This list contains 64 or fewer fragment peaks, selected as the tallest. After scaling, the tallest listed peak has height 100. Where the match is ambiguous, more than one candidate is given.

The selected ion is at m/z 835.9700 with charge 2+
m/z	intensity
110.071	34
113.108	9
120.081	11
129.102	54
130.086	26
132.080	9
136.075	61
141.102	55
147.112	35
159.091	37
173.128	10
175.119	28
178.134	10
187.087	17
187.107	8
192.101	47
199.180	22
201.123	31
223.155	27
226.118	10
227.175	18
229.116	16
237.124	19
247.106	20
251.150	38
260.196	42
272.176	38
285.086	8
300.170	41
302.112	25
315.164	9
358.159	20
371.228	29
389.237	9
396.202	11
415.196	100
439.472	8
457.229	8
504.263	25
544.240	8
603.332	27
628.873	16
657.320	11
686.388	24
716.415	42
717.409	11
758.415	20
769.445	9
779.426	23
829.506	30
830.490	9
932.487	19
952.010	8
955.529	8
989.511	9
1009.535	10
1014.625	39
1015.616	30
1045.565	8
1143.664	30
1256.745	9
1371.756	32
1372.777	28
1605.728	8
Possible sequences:
  IWDLEGKIIVDELK [very strong, 99%]
Mass error: -2.2 ppm; Explained intensity: 59%; Bond coverage: 12 of 13
Identified fragments: {"129.102": "y1-H2O", "130.086": "y1-NH3", "147.112": "y1", "159.091": "W immonium", "199.180": "II-CO internal", "201.123": "DL-CO internal", "227.175": "II internal", "229.116": "DL internal", "260.196": "y2", "272.176": "a2", "300.170": "b2", "302.112": "WD internal", "315.164": "EGK internal", "358.159": "DLE internal", "371.228": "y3-H2O", "389.237": "y3", "415.196": "b3", "457.229": "IVDE internal", "504.263": "y4", "544.240": "WDLE internal", "603.332": "y5", "628.873": "y11 2+", "657.320": "b5", "686.388": "y12 2+", "716.415": "y6", "779.426": "y13 2+", "829.506": "y7", "955.529": "b8", "1014.625": "y9", "1143.664": "y10", "1256.745": "y11", "1371.756": "y12"}

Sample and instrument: The analysed material came from Homo sapiens. Digestion was done with trypsin. Fragmentation used: HCD.